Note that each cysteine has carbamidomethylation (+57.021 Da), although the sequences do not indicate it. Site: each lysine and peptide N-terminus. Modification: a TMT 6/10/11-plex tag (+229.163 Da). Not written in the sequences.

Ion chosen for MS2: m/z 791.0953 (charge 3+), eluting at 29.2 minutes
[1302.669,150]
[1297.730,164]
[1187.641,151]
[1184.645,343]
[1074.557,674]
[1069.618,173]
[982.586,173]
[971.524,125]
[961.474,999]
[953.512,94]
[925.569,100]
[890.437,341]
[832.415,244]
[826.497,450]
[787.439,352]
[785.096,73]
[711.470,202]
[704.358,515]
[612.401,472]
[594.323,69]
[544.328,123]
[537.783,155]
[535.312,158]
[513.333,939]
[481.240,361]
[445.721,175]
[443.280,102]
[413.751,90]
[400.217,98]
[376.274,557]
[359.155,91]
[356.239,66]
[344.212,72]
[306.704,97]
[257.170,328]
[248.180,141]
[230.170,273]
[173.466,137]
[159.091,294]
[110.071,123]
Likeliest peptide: NVTCWALLDSGVDVVHK (0.99)
Modifications: only the fixed ones; Calculated monoisotopic mass: 2370.2771 Da; Error: -5.5 ppm; Intensity explained: 81%; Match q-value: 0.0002; Source protein: Uncharacterized protein (CTHT_0007660, G0RYR8); Position in protein: 234-250; Precursor neutral mass: 2370.264 Da; Residues whose order the peaks leave open: none
Matched peaks: 376.274 (y1), 513.333 (y2), 257.170 (y2(2+)), 612.401 (y3), 306.704 (y3(2+)), 711.470 (y4), 356.239 (y4(2+)), 826.497 (y5), 413.751 (y5(2+)), 925.569 (y6), 982.586 (y7), 1069.618 (y8), 535.312 (y8(2+)), 1184.645 (y9), 1297.730 (y10), 344.212 (b1), 443.280 (b2), 544.328 (b3), 704.358 (b4), 890.437 (b5), 961.474 (b6), 1074.557 (b7), 1187.641 (b8), 1302.669 (b9), 785.096 (precursor-18(3+)), 359.155 (int DSGV), 110.071 (immonium H), 159.091 (immonium W), 230.170 (intact tag)

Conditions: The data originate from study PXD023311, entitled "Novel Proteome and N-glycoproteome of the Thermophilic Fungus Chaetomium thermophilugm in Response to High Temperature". Taxonomy: Thermochaetoides thermophila. Recorded for this sample: strain: CGMCC 3.17990; material: mycelium; medium: CCM medium; time: 3 days growth; temperature: 30, 50 and 55 °C mixed in one TMT set; fraction: 10. Proteolysis: trypsin. Instrument: Q Exactive Plus, HCD.